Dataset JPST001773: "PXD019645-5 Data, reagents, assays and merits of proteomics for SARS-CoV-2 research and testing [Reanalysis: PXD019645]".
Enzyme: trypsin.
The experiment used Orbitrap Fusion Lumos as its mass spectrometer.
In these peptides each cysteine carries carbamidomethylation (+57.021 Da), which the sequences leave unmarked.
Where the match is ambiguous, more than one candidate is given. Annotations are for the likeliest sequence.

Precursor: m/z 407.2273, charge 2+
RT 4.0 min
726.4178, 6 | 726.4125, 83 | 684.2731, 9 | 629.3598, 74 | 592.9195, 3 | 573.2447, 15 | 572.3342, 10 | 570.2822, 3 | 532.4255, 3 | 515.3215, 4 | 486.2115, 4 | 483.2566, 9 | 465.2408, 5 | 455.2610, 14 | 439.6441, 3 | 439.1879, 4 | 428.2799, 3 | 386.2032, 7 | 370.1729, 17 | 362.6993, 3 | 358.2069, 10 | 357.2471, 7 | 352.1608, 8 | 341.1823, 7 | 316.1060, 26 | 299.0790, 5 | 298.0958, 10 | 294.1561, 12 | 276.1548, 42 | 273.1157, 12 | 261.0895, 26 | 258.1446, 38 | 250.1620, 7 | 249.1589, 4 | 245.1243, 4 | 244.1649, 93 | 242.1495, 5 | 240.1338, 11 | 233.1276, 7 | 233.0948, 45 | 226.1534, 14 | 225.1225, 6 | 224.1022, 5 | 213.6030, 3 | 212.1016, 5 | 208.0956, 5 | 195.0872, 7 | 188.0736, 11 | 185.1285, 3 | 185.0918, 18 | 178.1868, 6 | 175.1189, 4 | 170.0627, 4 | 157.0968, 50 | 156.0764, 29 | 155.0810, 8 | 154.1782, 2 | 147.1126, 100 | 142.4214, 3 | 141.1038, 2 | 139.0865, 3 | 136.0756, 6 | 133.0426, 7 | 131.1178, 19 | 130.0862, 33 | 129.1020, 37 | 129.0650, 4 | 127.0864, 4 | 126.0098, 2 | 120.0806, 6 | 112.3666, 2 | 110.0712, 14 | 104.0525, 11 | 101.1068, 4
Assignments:
imm K	101.1068
int. PG-CO	127.0864
y1-H2O	129.1020
y1-NH3	130.0862
y1	147.1126
int. PG	155.0810
a2	157.0968
b2	185.0918
int. AL	185.1285
int. PGG	212.1016
b3-H2O	224.1022
y2-H2O	226.1534
y2	244.1649
y5-H2O^2+	249.1589
y3	357.2471
int. PGGSA	370.1729
y4	428.2799
b6-H2O	439.1879
int. PGGSAL	483.2566
y5	515.3215
b7	570.2822
y6	572.3342
y7	629.3598
y8	726.4125
Sequence: SPGGSALPK - 99%
Modifications: none; Elemental formula: C35H60N10O12; Calculated monoisotopic mass: 812.4392 Da; Share of listed intensity explained: 54%; Bond coverage: 8 of 8; Precursor neutral mass: 812.440 Da; Order not fixed by the main ion series: none